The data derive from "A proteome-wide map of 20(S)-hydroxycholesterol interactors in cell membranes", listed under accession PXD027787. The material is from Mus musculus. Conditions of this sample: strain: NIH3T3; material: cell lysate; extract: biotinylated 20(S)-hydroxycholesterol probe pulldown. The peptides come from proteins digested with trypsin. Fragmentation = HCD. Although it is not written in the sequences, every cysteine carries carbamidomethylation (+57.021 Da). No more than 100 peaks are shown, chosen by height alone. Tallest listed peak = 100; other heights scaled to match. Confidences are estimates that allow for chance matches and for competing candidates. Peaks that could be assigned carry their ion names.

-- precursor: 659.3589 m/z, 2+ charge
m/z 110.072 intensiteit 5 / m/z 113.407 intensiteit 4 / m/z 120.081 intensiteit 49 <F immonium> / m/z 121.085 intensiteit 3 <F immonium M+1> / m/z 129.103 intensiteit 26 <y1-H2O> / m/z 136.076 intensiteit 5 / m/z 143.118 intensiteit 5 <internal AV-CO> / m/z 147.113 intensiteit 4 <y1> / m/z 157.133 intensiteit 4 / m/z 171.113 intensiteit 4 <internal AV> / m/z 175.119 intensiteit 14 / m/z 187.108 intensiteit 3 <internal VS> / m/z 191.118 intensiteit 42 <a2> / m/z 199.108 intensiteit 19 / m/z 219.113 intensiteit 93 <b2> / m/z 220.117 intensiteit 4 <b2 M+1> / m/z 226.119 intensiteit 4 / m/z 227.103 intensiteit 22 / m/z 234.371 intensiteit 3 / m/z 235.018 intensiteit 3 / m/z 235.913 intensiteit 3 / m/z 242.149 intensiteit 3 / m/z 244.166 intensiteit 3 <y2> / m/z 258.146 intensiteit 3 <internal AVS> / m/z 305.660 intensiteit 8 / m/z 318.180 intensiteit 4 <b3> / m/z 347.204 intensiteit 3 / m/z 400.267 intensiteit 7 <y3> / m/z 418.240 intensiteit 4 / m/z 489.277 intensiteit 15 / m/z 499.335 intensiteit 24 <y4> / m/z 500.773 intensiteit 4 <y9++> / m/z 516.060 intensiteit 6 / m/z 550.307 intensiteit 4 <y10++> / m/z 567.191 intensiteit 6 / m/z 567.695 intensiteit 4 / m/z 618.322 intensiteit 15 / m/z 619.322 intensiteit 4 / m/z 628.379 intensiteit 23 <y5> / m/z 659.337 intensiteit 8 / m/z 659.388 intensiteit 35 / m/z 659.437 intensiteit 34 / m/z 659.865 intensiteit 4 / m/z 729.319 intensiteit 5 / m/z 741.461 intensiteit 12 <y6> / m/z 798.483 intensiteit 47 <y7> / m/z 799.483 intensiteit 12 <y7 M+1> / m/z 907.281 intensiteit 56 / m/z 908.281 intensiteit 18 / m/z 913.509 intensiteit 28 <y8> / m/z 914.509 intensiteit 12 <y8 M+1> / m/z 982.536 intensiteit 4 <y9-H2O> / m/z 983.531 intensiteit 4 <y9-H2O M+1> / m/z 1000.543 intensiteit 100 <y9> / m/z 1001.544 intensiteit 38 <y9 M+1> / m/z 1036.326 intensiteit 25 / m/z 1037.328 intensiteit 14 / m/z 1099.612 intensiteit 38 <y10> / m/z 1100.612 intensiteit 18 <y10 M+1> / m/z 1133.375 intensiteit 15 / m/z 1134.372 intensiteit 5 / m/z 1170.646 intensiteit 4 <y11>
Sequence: FAVSDGLEVRPK, 0.99
Modified residues: none; Elemental formula: C59H96N16O18; Error: -4.2 ppm; Share of listed intensity explained: 62%; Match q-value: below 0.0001; Protein's organism: Mus musculus